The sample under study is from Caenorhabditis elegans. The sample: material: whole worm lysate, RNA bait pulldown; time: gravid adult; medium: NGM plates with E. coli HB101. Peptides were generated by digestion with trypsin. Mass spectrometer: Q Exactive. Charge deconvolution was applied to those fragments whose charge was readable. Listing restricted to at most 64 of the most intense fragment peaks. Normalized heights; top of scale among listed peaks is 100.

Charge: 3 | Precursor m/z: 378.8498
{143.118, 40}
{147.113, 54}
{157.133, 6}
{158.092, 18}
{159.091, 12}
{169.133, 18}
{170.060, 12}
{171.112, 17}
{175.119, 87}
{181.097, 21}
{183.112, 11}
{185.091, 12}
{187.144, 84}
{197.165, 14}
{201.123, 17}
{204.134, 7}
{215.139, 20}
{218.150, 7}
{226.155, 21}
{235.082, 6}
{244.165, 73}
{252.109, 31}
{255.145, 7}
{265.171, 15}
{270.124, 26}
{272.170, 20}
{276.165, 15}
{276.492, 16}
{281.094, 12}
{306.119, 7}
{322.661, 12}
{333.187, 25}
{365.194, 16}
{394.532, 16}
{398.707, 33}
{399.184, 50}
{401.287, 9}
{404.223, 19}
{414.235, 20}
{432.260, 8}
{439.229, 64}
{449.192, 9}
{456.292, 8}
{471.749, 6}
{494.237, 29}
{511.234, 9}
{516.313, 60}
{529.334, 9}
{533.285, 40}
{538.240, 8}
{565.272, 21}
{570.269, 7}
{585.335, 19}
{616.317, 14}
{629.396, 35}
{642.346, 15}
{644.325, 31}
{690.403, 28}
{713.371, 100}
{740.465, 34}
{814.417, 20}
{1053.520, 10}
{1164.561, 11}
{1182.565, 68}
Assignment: NHLEAMYTR, 99%
Mods: none | Elemental formula: C48H75N15O15S | Monoisotopic mass: 1133.5288 Da | Matched intensity: 19% | Bonds covered: 7 of 8 | Protein match: Eukaryotic translation initiation factor 3 subunit A (egl-45, P34339) | Taxon: Caenorhabditis elegans | Observed mass: 1133.528 Da | Stretches of unproven order: N1-H2
Fragment annotation:
* 158.092 = y1-17
* 175.119 = y1
* 235.082 = b2-17
* 252.109 = b2
* 276.165 = y2
* 365.194 = b3
* 439.229 = y3
* 494.237 = b4
* 565.272 = b5
* 570.269 = y4